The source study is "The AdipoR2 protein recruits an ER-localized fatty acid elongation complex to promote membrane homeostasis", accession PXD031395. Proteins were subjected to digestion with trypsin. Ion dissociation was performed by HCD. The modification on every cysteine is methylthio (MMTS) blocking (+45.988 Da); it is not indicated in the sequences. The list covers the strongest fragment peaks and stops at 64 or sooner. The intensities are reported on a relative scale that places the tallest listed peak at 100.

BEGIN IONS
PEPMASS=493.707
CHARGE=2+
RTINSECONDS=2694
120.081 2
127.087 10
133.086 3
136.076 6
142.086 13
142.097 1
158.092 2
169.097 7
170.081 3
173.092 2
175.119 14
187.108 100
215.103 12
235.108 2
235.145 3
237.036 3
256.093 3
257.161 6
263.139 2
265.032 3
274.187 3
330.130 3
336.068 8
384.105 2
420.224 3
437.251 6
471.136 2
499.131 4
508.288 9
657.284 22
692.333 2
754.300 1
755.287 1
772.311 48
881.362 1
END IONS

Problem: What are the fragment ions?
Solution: a2 187.108 | y6 772.311 | y5 657.284 | y1 175.119 | b2 215.103 | y4 508.288 | DCA internal 336.068 | imm Y 136.076 | y3 437.251 | y2-NH3 257.161 | DCAY internal 499.131 | b3 330.130 | y3-NH3 420.224 | y2 274.187 | DC internal 265.032 | YV-CO internal 235.145 | DC-CO internal 237.036 | AY internal 235.108 | CAY internal 384.105 | YV internal 263.139 | y1-NH3 158.092 | y6-H2O 754.300 | y6-NH3 755.287

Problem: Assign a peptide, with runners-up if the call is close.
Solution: DVDCAYVR
P(correct): 99%

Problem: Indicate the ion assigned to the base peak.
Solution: It is a2 at m/z 187.108: the first 2 residues (DV), charge 1+, minus CO.